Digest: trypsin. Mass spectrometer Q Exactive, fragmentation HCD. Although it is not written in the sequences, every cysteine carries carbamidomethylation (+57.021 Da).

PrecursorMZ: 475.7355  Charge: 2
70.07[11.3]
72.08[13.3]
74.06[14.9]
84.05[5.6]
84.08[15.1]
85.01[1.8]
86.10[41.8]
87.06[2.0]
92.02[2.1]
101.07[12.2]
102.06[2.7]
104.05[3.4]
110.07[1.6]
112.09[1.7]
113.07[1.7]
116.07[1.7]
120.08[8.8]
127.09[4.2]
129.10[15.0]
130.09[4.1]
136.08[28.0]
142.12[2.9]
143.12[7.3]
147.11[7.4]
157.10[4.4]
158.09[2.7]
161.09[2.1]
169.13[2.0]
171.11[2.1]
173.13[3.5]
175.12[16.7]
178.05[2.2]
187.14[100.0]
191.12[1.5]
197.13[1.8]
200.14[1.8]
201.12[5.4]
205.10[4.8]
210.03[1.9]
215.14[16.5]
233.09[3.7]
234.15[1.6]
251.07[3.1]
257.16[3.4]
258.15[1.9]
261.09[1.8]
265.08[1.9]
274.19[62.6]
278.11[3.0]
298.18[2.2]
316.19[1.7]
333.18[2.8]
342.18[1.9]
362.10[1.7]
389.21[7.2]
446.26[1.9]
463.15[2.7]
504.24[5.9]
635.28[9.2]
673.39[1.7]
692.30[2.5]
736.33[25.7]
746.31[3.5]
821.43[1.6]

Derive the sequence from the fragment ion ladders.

The precursor at m/z 475.7355 with charge 2+ has a neutral mass of 949.456 Da.

The y series is read from the C-terminus and starts from water plus a proton (19.018):
y1 175.12: +156.10 = R
y2 274.19: +99.07 = V
y3 389.21: +115.02 = D
y4 504.24: +115.03 = D
y5 635.28: +131.04 = M
y6 736.33: +101.05 = T
Between the last y ion and the whole peptide (MH+): 214.13 = a gap consistent with L/I + T

b ladder from the N-terminus, baseline proton = 1.007:
b2 215.14: +214.13 = a gap consistent with L/I + T
b3 316.19: +101.05 = T

Reading, N- to C-terminus: [214.13]TMDDVR (unresolved stretches are given as masses).

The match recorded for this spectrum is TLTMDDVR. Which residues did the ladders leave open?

214.13: TL, 214.132 by calculation
The peptide's calculated mass is 949.454 Da.

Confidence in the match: 0.99
Annotated peaks: 72.08 immonium V; 74.06 a1; 86.10 immonium L/I; 104.05 immonium M; 112.09 immonium R-NH3; 158.09 y1-NH3; 175.12 y1; 187.14 a2; 197.13 b2-H2O; 215.14 b2; 257.16 y2-NH3; 274.19 y2; 298.18 b3-H2O; 316.19 b3; 362.10 internal MDD; 389.21 y3; 463.15 internal TMDD; 504.24 y4; 635.28 y5; 736.33 y6